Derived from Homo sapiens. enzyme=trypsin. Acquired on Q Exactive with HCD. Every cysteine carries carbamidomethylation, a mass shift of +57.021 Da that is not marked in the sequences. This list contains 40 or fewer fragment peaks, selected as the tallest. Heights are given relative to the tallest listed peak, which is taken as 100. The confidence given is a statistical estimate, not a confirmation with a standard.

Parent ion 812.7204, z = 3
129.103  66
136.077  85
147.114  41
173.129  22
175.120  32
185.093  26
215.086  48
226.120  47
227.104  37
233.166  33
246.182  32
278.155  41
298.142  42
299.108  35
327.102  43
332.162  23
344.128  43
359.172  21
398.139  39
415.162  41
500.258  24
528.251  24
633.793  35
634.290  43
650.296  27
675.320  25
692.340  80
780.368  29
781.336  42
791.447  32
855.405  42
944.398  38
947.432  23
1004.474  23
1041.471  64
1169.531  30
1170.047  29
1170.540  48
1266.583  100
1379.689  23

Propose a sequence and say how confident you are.
PNFAGYMYILPQGEYPEYQR
Conf.: 0.99

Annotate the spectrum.
175.120 (y1); 692.340 (y5); 855.405 (y6); 1041.471 (y8); 1169.531 (y9); 1266.583 (y10); 633.793 (y10++); 1170.047 (y19++); 780.368 (y19+++); 359.172 (b3); 650.296 (b6); 781.336 (b7); 944.398 (b8); 675.320 (y5-NH3); 226.120 (int. PQ); 227.104 (int. PE); 136.077 (imm Y); 634.290 (y10++ M+1); 1170.540 (y19++ M+1)